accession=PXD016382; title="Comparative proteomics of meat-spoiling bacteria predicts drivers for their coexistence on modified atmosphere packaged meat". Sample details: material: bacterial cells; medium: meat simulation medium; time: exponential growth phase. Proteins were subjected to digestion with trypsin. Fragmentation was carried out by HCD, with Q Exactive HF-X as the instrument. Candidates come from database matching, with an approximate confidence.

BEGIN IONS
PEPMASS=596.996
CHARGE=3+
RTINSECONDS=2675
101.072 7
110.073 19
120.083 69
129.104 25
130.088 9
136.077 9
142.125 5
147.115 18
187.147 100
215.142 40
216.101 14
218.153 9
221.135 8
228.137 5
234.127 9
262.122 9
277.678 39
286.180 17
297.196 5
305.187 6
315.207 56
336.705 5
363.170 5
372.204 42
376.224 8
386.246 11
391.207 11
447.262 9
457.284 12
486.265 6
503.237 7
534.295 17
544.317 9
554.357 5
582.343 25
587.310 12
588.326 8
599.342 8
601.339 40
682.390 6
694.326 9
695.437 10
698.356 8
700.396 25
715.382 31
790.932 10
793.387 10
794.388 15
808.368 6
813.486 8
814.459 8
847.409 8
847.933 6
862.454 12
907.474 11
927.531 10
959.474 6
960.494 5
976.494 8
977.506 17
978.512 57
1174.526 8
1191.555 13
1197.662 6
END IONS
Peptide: ITKEDILNFNGSAAPAK
ID confidence: secure
Chemical formula: C79H129N21O26; Calculated mass: 1787.9418 Da; Bond coverage: 13 of 16; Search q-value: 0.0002; Protein: Dihydrolipoamide acetyltransferase component of pyruvate dehydrogenase complex (RAK27_16750, A0AAW9K7Y3); Protein positions: 261-277; Neutral mass: 1787.966 Da
Fragment ions:
immonium F: 120.08
y(1)-18: 129.10
y(1)-17: 130.09
y(1): 147.12
a(2): 187.15
b(2): 215.14
int(GSA): 216.10
y(2): 218.15
int(LN): 228.14
int(NF-28): 234.13
int(NF): 262.12
y(3)-18: 297.20
y(3): 315.21
y(4): 386.25
y(5): 457.28
int(KEDI): 486.27
y(6): 544.32
b(5): 587.31
y(7): 601.34
b(6)-18: 682.39
y(8)-17: 698.36
b(6): 700.40
y(8): 715.38
b(7): 813.49
y(9): 862.45
b(8): 927.53
y(10)-17: 959.47
y(10): 976.49
Likely interfering peptide: TRNPIIFAFHPSAQNC(cam)SAASAK, 4+, precursor 597.81. Ions: y(3) 305.19, b(3) 372.20, y(4) 376.22, y(5) 447.26, y(6) 534.30, b(5) 582.34, y(7) 694.33, y(8) 808.37, y(12) 1191.56, b(10) 1197.66